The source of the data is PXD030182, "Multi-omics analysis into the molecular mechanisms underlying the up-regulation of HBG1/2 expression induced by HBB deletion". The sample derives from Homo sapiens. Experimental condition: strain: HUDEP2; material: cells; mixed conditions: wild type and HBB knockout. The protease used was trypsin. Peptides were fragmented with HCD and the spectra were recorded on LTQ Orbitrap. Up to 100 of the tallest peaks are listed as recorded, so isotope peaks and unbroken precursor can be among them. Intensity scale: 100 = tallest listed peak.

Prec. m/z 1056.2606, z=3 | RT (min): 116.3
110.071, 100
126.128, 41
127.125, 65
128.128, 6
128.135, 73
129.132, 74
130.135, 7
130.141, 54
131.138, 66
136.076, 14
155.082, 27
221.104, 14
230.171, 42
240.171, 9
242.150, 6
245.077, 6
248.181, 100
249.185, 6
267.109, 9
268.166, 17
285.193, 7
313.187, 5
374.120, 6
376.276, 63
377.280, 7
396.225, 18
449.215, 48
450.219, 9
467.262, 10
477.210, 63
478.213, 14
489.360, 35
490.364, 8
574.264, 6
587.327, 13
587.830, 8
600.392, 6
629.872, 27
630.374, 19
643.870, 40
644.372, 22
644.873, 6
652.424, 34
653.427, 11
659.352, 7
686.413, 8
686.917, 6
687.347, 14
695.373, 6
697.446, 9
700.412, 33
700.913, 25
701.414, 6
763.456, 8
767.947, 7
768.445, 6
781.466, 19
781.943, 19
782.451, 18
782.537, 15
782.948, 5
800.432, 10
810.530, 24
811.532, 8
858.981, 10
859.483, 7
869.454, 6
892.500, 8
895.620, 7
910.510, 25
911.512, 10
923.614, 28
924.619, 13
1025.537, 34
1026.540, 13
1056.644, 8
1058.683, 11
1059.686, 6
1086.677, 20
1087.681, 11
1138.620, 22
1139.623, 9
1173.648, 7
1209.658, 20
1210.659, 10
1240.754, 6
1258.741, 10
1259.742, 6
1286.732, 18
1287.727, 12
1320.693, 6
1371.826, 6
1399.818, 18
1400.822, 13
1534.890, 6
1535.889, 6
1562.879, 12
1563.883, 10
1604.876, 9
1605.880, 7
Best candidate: (tmt)-Q(-nh3)VEHPLLSGLLYPGLQALDEEYLK(tmt) [very low, 35%]
Neutral mass: 3165.760 Da
Fragment ions: 110.07: immonium H, 129.13: reporter, 128.14: reporter, 131.14: reporter, 127.13: reporter, 376.28: y1, 130.14: reporter, 230.17: whole tag, 126.13: reporter, 643.87: b10^2, 489.36: y2, 1025.54: y6, 652.42: y3, 700.41: b11^2, 155.08: PG internal, 910.51: y5, 700.91: b11^2+i, 644.37: b10^2+i, 1138.62: y7, 1209.66: y8, 781.47: y4, 781.94: b12^2, 396.23: PGLQ internal, 1286.73: b10, 782.45: b12^2+i, 1399.82: b11, 268.17: PGL internal, 136.08: immonium Y, 587.33: b9^2, 1026.54: y6+i, 1400.82: b11+i, 1287.73: b10+i, 1562.88: b12, 653.43: y3+i, 1258.74: a10, 911.51: y5+i, 1210.66: y8+i, 858.98: b14^2, 467.26: PGLQA internal, 1563.88: b12+i, 1604.88: y12, 267.11: EH internal, 1139.62: y7+i, 587.83: b9^2+i, 892.50: y5-H2O, 490.36: y2+i, 763.46: y4-H2O, 859.48: b14^2+i, 130.14: reporter, 377.28: y1+i, 1605.88: y12+i, 1173.65: b9, 128.13: reporter, 1259.74: a10+i, 644.87: b10^2+2i, 1320.69: y9-NH3, 245.08: DE internal, 1534.89: a12, 1535.89: a12+i, 701.41: b11^2+2i, 242.15: LQ internal, 374.12: DEE internal, 1371.83: a11, 782.95: b12^2+2i, 313.19: LQA internal